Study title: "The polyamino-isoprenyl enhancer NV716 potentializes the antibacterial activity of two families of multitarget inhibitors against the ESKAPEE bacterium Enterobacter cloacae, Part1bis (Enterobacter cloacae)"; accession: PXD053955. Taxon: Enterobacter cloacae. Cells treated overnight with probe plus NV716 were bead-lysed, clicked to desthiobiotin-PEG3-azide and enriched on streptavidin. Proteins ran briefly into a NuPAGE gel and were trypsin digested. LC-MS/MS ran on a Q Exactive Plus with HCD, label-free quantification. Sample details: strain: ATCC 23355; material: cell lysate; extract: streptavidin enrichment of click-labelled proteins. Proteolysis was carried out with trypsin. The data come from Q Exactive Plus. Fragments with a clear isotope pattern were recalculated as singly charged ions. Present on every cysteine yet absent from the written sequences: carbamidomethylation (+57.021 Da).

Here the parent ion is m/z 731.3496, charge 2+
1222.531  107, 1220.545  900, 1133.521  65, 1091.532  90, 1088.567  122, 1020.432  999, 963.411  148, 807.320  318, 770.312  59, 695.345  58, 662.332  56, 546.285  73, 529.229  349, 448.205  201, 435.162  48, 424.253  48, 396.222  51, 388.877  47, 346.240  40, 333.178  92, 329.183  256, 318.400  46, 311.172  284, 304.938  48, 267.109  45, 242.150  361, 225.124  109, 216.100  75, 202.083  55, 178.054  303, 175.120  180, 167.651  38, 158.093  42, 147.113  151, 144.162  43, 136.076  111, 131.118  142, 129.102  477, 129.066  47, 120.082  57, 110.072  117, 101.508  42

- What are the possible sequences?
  {"IQSIGGVYDGHCR": "confident"}

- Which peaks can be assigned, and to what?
  y1 (175.12), y4 (529.23), y6 (807.32), y8 (963.41), y9 (1020.43), y10 (1133.52), y11 (1220.55), b2 (242.15), b3 (329.18), y1-NH3 (158.09), b2-NH3 (225.12), b3-H2O (311.17), b4-H2O (424.25), QS internal (216.10), Imm-H (110.07), Imm-Y (136.08)

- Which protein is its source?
  Glutamyl-Q tRNA(Asp) synthetase (gluQRS, A0A7H8U8T1), residues 108 to 120.

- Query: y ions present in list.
  y1, y4, y6, y8, y9, y10 and y11.

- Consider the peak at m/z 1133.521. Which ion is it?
  m/z 1133.521 represents y10, namely the last 10 residues (IGGVYDGHCR), charge 1+.